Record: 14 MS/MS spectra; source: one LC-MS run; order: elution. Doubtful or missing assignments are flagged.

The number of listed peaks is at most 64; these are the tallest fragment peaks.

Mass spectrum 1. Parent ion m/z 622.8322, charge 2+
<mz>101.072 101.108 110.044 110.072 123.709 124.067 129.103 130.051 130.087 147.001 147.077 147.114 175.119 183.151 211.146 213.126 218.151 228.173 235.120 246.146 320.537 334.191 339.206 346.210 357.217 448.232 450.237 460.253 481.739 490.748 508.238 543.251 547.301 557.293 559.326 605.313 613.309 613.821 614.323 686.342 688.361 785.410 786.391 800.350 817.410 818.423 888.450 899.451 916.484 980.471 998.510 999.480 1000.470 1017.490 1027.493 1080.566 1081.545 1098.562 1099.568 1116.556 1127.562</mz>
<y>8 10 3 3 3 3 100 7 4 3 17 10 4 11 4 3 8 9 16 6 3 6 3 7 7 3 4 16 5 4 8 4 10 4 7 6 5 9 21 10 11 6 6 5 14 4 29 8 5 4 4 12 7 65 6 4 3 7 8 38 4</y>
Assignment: KVEAEEVNQAK
Estimated confidence: secure
Precursor mass error: +7.2 ppm; Share of listed intensity explained: 72%
Ions assigned: 129.103 = y1-18; 1017.490 = y9; 1116.556 = y10; 888.450 = y8; 614.323 = parent-17^2+; 460.253 = y4; 817.410 = y7; 999.480 = y9-18; 688.361 = y6; 686.342 = b6; 147.114 = y1; 101.108 = a1; 613.821 = parent-18^2+; 228.173 = b2; 101.072 = Imm-Q; 899.451 = b8; 218.151 = y2; 1099.568 = b10 isotope; 1000.470 = y9-17; 559.326 = y5; 1098.562 = b10; 357.217 = b3; 346.210 = y3; 785.410 = b7; 1027.493 = b9; 557.293 = b5; 450.237 = b8^2+; 130.087 = y1-17; 211.146 = b2-17; 339.206 = b3-18

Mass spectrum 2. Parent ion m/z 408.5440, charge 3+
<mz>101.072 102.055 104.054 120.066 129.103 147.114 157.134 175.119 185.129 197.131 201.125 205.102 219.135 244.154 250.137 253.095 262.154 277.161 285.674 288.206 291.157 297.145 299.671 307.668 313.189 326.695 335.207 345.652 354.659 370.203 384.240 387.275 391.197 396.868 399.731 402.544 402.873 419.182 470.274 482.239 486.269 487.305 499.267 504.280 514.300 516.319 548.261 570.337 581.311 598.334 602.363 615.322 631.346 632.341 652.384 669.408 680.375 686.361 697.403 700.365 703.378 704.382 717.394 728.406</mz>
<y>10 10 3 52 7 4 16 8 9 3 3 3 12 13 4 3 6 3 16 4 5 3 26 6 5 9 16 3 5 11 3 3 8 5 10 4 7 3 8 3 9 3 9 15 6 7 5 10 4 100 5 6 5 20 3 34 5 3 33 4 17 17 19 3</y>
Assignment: DHRSPDEVLR
Estimated confidence: probable
Precursor mass error: +3.9 ppm; Share of listed intensity explained: 14%
Ions assigned: 370.203 = y9^3+; 102.055 = Imm-E; 486.269 = y8^2+; 175.119 = y1; 402.873 = parent-17^3+; 516.319 = y4; 307.668 = y5-17^2+; 631.346 = y5; 354.659 = b6^2+; 402.544 = parent-18^3+; 288.206 = y2; 253.095 = b2; 205.102 = b3^2+; 387.275 = y3; 419.182 = b7^2+; 297.145 = b5^2+; 728.406 = y6; 345.652 = b6-18^2+

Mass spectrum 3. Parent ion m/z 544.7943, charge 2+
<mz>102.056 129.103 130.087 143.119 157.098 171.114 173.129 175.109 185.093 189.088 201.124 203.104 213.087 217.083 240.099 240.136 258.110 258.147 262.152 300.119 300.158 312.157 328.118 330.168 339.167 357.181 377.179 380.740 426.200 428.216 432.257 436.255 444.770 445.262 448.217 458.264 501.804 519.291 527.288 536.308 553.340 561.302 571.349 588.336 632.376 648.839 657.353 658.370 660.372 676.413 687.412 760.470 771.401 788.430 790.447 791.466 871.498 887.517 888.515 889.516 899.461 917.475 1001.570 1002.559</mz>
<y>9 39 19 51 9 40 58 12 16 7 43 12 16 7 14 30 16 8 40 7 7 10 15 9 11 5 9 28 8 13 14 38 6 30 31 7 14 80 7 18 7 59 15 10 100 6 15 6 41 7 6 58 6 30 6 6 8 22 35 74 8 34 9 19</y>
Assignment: AVEQEVREK isolated at M+1
Estimated confidence: probable
Alternatives: AVEQVEREK isolated at M+1 (outside chance)
The order of two neighbouring residues is in doubt.
Share of listed intensity explained: 23%
Ions assigned under the best match: 143.119 = a2; 660.372 = y5; 171.114 = b2; 129.103 = y1-18; 917.475 = y7; 788.430 = y6; 130.087 = y1-17; 432.257 = y3; 428.216 = b4; 102.056 = Imm-E; 899.461 = y7-18; 258.147 = y2-18; 300.158 = b3; 771.401 = y6-17

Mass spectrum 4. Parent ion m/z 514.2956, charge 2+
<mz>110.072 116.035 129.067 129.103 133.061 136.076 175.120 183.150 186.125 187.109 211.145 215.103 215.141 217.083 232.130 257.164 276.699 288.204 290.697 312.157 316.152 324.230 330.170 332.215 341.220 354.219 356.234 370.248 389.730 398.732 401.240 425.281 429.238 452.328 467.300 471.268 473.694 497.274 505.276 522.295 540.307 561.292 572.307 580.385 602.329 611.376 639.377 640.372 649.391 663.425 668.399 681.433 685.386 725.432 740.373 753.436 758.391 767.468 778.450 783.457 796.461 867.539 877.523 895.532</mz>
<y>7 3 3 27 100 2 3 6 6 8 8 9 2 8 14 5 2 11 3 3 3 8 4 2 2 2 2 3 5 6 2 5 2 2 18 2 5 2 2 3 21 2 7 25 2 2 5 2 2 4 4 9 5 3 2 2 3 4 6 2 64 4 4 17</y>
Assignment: AGKPILTDVN
Estimated confidence: secure
Precursor mass error: +5.5 ppm; Share of listed intensity explained: 76%
Ions assigned: 133.061 = y1; 796.461 = b8; 580.385 = b6; 540.307 = int PILTD; 467.300 = b5; 895.532 = b9; 232.130 = y2; 215.103 = y2-17; 681.433 = b7; 217.083 = int TD; 324.230 = int PIL; 211.145 = int PI; 778.450 = b8-18; 186.125 = int GK; 398.732 = b8^2+; 183.150 = int PI-28; 389.730 = b8-18^2+; 639.377 = int PILTDV; 425.281 = int PILT; 257.164 = b3; 877.523 = b9-18; 330.170 = int LTD; 663.425 = b7-18; 867.539 = a9; 312.157 = int LTD-18; 316.152 = int TDV; 290.697 = b6^2+; 116.035 = y1-17; 129.067 = b2; 429.238 = int LTDV; 332.215 = b7-18^2+; 354.219 = b4; 561.292 = y5; 215.141 = int LT; 341.220 = b7^2+; 452.328 = int KPIL

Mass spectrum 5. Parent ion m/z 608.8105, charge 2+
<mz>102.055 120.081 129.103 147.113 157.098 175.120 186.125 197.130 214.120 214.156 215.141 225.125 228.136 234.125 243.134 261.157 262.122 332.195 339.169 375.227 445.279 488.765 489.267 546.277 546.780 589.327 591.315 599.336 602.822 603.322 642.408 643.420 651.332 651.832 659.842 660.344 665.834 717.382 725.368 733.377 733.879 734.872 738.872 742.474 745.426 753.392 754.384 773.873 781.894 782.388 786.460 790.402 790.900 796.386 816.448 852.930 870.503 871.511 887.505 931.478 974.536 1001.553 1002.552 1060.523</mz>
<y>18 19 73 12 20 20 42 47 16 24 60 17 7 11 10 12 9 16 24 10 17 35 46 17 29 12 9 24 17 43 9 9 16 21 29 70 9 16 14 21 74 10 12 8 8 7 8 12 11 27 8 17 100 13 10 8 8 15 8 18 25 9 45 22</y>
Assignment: GVEDVQDVVEK
Estimated confidence: probable
Precursor mass error: +6.7 ppm; Share of listed intensity explained: 15%
Ions assigned: 129.103 = a2; 1060.523 = y9; 157.098 = b2; 102.055 = Imm-E; 931.478 = y8; 717.382 = y6; 589.327 = y5; 147.113 = y1; 375.227 = y3; 816.448 = y7

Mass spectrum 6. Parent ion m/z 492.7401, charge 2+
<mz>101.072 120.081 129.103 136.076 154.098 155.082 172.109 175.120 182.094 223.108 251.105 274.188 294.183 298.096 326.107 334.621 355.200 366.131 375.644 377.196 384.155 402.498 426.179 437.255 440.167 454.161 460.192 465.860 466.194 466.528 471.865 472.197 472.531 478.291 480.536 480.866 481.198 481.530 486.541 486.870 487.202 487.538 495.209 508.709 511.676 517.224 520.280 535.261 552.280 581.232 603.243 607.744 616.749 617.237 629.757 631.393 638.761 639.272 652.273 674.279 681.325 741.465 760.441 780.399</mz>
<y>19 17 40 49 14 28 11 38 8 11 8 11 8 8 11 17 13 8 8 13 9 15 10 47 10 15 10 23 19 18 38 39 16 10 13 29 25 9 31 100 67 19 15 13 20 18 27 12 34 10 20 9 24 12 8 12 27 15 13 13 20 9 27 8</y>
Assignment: YSDVPEKF
Estimated confidence: outside chance
Ions assigned: 136.076 = Imm-Y; 520.280 = y4; 120.081 = Imm-F; 223.108 = a2; 294.183 = y2; 251.105 = b2; 366.131 = b3

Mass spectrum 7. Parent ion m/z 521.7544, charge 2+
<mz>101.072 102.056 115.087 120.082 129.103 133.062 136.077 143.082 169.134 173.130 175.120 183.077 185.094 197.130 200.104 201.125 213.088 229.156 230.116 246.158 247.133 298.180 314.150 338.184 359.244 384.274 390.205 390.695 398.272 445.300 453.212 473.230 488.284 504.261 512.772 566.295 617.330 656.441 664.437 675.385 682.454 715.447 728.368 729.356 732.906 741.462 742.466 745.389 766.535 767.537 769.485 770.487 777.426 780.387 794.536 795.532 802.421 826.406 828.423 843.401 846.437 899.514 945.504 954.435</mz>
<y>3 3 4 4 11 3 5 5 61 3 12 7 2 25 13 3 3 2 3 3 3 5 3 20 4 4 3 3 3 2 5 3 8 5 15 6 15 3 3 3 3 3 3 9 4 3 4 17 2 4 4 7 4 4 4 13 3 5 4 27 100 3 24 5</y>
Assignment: AQNYLDYR
Estimated confidence: secure
Precursor mass error: +6.0 ppm; Share of listed intensity explained: 21%
Ions assigned: 843.401 = y6; 338.184 = y2; 200.104 = b2; 175.120 = y1; 729.356 = y5; 183.077 = b2-17; 566.295 = y4; 453.212 = y3; 954.435 = y7-17; 136.077 = Imm-Y; 314.150 = b3; 101.072 = Imm-Q

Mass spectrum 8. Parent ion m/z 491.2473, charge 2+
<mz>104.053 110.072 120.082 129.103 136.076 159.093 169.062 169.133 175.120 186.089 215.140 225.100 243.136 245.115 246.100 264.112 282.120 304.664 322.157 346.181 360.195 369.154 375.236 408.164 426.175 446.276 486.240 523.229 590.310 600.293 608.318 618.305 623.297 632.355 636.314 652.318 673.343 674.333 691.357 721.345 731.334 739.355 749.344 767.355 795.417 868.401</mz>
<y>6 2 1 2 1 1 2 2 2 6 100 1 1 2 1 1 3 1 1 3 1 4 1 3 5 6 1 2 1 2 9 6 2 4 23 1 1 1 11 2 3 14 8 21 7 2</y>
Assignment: GSHSGPLMPV
Estimated confidence: secure
Precursor mass error: +5.2 ppm; Share of listed intensity explained: 74%
Ions assigned: 215.140 = y2; 636.314 = b7; 767.355 = b8; 739.355 = a8; 608.318 = a7; 749.344 = b8-18; 104.053 = Imm-M; 618.305 = b7-18; 426.175 = b5; 369.154 = b4; 408.164 = b5-18; 346.181 = y3; 282.120 = b3; 110.072 = Imm-H; 523.229 = b6; 225.100 = int SH; 264.112 = b3-18

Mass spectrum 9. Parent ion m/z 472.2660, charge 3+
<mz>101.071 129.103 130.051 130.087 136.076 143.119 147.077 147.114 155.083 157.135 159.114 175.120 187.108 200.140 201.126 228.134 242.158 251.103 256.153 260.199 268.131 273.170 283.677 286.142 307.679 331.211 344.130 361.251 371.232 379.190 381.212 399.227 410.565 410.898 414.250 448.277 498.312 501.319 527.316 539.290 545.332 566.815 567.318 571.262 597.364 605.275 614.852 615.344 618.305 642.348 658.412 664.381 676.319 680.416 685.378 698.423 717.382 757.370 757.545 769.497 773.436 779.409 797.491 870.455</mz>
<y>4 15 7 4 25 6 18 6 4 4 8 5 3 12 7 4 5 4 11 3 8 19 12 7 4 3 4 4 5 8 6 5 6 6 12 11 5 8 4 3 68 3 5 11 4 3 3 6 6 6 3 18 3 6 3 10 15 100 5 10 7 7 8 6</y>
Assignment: SVRAPMDIPSTIK
Estimated confidence: secure
Precursor mass error: +7.9 ppm; Share of listed intensity explained: 56%
Ions assigned: 757.370 = b7; 545.332 = y5; 273.170 = y5^2+; 664.381 = y12^2+; 129.103 = y1-18; 414.250 = b4; 256.153 = b5^2+; 448.277 = y4; 379.190 = b7^2+; 159.114 = a2; 268.131 = int PST-18; 286.142 = int PST; 773.436 = y7; 147.114 = y1; 870.455 = b8; 642.348 = b6; 399.227 = int IPST; 527.316 = y5-18; 361.251 = y3; 130.087 = y1-17; 344.130 = int PMD; 260.199 = y2; 658.412 = y6; 614.852 = y11^2+; 187.108 = b2

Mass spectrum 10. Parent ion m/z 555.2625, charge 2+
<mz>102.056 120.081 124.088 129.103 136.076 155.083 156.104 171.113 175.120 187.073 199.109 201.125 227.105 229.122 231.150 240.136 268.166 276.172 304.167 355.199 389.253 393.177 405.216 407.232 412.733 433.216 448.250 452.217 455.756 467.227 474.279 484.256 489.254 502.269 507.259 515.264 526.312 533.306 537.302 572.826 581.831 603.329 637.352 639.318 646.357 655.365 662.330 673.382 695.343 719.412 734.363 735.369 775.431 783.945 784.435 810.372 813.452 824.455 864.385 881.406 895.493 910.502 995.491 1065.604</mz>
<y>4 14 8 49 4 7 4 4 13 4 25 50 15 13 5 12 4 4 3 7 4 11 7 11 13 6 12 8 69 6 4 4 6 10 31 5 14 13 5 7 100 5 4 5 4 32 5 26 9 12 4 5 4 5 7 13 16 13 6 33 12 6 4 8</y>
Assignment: DIADLDYER
Estimated confidence: probable
Precursor mass error: +6.1 ppm; Share of listed intensity explained: 19%
Ions assigned: 201.125 = a2; 881.406 = y7; 229.122 = b2; 810.372 = y6; 175.120 = y1; 695.343 = y5; 467.227 = y3; 864.385 = y7-17; 102.056 = Imm-E; 136.076 = Imm-Y; 304.167 = y2

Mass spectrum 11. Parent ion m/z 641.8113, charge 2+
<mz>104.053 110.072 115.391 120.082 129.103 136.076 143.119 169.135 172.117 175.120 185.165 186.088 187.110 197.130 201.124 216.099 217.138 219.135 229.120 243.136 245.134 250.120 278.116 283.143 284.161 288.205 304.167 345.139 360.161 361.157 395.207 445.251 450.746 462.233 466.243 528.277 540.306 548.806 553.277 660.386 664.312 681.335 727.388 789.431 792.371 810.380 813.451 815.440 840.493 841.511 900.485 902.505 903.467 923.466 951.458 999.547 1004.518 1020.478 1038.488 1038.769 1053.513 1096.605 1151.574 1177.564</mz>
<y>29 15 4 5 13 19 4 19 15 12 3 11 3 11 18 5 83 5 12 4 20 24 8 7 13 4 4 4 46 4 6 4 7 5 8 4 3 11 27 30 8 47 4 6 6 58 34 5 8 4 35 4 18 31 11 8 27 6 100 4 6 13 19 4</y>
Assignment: MLDLEQSAGYR
Estimated confidence: secure
Precursor mass error: +4.4 ppm; Share of listed intensity explained: 57%
Ions assigned: 1038.488 = y9; 217.138 = a2; 810.380 = y7; 681.335 = y6; 360.161 = b3; 923.466 = y8; 104.053 = Imm-M; 553.277 = y5; 245.134 = b2; 136.076 = Imm-Y; 1151.574 = y10; 201.124 = int LD-28; 175.120 = y1; 229.120 = int LD; 466.243 = y4; 664.312 = y6-17; 395.207 = y3; 1020.478 = y9-18; 792.371 = y7-18; 216.099 = int QS; 462.233 = y8^2+; 243.136 = int LE

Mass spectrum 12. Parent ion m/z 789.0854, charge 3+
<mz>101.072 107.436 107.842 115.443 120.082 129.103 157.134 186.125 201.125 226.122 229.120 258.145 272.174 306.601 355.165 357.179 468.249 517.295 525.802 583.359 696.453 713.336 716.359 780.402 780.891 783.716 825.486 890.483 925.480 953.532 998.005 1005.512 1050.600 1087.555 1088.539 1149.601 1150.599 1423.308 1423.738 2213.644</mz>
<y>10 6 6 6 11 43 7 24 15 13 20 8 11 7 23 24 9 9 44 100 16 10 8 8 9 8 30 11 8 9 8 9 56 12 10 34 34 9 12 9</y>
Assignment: VEQMVEKVSGPMPQEIPLTPR
Estimated confidence: probable
Precursor mass error: +6.9 ppm; Share of listed intensity explained: 58%
Ions assigned: 583.359 = y5; 1050.600 = y9; 525.802 = y9^2+; 825.486 = y7; 357.179 = b3; 355.165 = int PQE; 229.120 = b2; 696.453 = y6; 201.125 = a2; 226.122 = int PQ; 1087.555 = b10; 272.174 = y2; 101.072 = Imm-Q; 468.249 = int PQEI; 517.295 = y9-17^2+; 258.145 = int EK; 925.480 = b8-18

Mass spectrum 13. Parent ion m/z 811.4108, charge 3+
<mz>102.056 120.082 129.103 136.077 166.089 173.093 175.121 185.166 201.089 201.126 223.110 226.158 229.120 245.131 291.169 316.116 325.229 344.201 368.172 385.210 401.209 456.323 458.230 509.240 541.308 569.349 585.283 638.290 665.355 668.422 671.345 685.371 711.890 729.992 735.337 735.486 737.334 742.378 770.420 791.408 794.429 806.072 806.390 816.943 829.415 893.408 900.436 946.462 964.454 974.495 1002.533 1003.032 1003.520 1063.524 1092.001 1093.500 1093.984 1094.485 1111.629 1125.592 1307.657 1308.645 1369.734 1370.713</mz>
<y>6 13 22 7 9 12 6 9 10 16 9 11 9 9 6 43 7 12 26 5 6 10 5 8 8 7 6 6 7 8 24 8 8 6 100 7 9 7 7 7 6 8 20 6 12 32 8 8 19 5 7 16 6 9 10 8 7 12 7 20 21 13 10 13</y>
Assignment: AEDLGVDTPKVPFVASAPEAM(+15.99)SGK
Estimated confidence: probable
Precursor mass error: +6.8 ppm; Share of listed intensity explained: 71%
Ions assigned: 735.337 = y7; 316.116 = b3; 893.408 = y9; 368.172 = y7^2+; 671.345 = y7-64; 129.103 = y1-18; 1307.657 = y13; 806.390 = y8; 1125.592 = b11; 964.454 = y10; 1003.032 = y20^2+ isotope; 201.126 = int DL-28; 120.082 = Imm-F; 829.415 = y9-64; 344.201 = int VPF; 173.093 = a2; 226.158 = int PK; 1369.734 = b13; 201.089 = b2; 245.131 = int PF; 1063.524 = y11; 229.120 = int DL; 668.422 = int PKVPFV; 509.240 = y5; 685.371 = b13^2+; 1002.533 = y20^2+; 325.229 = int PKV; 742.378 = y8-64; 770.420 = b15^2+; 569.349 = int PKVPF; 585.283 = b6; 102.056 = Imm-E; 291.169 = y3; 638.290 = y6; 385.210 = int DLGV

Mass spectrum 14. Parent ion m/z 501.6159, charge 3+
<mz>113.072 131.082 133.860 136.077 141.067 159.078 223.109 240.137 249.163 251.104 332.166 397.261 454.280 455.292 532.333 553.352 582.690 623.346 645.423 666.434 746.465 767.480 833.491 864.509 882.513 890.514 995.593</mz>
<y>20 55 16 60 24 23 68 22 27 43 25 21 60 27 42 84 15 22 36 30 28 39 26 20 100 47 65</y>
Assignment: GTVSYLDTIVGHLK
Estimated confidence: secure
Precursor mass error: +7.9 ppm; Share of listed intensity explained: 70%
Ions assigned: 882.513 = y8; 553.352 = y5; 223.109 = int SY-28; 995.593 = y9; 454.280 = y4; 136.077 = Imm-Y; 131.082 = a2; 251.104 = int SY; 767.480 = y7; 666.434 = y6; 141.067 = b2-18; 159.078 = b2; 623.346 = y11^2+; 240.137 = b3-18; 397.261 = y3; 864.509 = y8-18

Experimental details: The sample was taken from Desulfofundulus sp. TPOSR. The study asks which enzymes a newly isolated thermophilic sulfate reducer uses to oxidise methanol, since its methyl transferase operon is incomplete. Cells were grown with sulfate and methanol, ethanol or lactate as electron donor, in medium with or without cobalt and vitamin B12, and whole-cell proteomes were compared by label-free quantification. Sample details: strain: TPOSR (DSM 110707); genome: GCF_011393055.1; material: cells; treatment: methanol (20 mM) as electron donor; time: mid-exponential phase. Protease used: trypsin. Fragmentation was carried out by HCD, with Orbitrap Exploris 480 as the instrument.